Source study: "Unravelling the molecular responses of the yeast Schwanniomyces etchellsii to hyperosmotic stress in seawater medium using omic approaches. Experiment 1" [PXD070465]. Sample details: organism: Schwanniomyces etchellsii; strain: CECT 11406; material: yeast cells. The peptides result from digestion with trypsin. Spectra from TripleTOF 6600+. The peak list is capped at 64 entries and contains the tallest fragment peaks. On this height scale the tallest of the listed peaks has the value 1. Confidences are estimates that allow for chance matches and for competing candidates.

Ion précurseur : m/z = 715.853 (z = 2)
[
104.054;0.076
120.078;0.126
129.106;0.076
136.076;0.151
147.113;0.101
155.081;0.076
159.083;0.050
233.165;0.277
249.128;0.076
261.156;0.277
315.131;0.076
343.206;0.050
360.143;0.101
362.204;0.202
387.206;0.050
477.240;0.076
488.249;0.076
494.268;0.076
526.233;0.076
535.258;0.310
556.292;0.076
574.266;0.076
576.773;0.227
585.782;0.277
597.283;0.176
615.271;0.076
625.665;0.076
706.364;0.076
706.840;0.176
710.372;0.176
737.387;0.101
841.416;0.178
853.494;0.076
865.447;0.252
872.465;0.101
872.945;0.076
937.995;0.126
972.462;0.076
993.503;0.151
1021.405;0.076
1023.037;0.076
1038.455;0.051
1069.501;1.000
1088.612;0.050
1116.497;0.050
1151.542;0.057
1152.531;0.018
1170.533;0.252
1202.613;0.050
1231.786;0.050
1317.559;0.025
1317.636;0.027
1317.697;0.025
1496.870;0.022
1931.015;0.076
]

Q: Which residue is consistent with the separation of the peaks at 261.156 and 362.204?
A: Spacing 101.048 -> threonine (T), residue mass 101.048.

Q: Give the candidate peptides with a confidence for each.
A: LFTPMMLYVC(+57.02)R
Confidence: secure

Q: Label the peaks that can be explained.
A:
y4	597.283
y5	710.372
y6	841.416
y7	972.462
y8	1069.501
y8++	535.258
y9	1170.533
y9++	585.782
y10	1317.636
b2	261.156
b3	362.204
y9-H2O	1152.531
y9-H2O++	576.773
a2	233.165
precursor-H2O++	706.840
int PMM	360.143
immonium M	104.054
immonium F	120.078
immonium Y	136.076
Probably mixed in: GEFYNEANILQGAINEAYK, 3+, precursor 715.35. Ions: y1 147.113, y6 737.387, y8 865.447, y9 993.503, b9 1038.455, b10 1151.542